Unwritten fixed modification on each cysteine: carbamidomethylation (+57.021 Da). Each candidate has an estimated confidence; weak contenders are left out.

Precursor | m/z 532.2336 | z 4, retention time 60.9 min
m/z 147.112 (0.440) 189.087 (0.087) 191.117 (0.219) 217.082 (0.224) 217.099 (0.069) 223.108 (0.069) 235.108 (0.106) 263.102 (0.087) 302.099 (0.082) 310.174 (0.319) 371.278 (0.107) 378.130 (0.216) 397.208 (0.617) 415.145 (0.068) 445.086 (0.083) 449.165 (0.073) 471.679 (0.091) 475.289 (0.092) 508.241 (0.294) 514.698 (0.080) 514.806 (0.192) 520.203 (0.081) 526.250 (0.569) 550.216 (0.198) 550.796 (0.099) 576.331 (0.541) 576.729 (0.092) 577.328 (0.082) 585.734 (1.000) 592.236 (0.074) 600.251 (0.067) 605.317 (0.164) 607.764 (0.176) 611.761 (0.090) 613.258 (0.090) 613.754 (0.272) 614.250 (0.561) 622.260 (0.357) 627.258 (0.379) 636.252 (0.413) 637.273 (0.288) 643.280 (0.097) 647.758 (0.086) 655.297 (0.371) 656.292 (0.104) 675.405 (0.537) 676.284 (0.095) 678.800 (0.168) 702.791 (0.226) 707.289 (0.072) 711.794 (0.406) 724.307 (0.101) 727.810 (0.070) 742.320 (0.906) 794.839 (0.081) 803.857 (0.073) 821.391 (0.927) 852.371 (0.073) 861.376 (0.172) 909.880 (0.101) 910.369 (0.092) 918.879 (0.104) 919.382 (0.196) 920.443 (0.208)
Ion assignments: y1 +K = 147.112, y2 +Y = 310.174, y3 +S = 397.208, y4 +E = 526.250, y5 +E = 655.297, y6 +S = 742.320, y10^2 = 611.761, y11^2 +E = 676.284, y12^2 +A = 711.794, y14^2 +AI = 803.857, y15^2 +D = 861.376, y16^2 +D = 918.879, b5 = 520.203, y4-18 = 508.241, y5-18 = 637.273, y6-18 = 724.307, y12-18^2 = 702.791, y15-18^2 = 852.371, y16-18^2 = 909.880, y16-17^2 = 910.369, int(DDA) = 302.099, int(FDD) = 378.130, int(AFDD) = 449.165, y16^2 M+1 = 919.382
Putative peptide: AAFDDAIAELDTLSEESYK with a calcium ion in place of two protons (+37.947 Da); the site is not settled
How sure: highly likely, 90%
Protein's organism: Mus musculus

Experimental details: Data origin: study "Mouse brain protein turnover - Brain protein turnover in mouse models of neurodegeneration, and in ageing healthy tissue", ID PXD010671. The sample originates from Mus musculus. Digestion enzyme: trypsin. Spectra were acquired by HCD fragmentation; the instrument was Q Exactive.